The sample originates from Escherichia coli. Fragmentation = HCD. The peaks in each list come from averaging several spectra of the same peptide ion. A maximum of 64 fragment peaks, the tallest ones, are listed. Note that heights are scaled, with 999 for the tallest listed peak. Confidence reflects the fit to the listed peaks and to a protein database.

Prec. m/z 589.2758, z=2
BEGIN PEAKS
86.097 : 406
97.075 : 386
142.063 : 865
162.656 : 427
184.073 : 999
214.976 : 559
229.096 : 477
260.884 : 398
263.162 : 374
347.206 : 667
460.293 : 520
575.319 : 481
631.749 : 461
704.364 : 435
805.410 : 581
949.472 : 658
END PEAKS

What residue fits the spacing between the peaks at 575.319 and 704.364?
Spacing 129.045 -> glutamate (E), residue mass 129.043.

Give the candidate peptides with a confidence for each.
GNGS(cam)TEDLTAR (0.99)

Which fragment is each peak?
y3 = 347.21 | y4 = 460.29 | y5 = 575.32 | y6 = 704.36 | y7 = 805.41 | y8 = 949.47 | b3 = 229.10 | imm(L/I) = 86.10

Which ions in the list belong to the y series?
y3, y4, y5, y6, y7 and y8.

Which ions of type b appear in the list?
b3.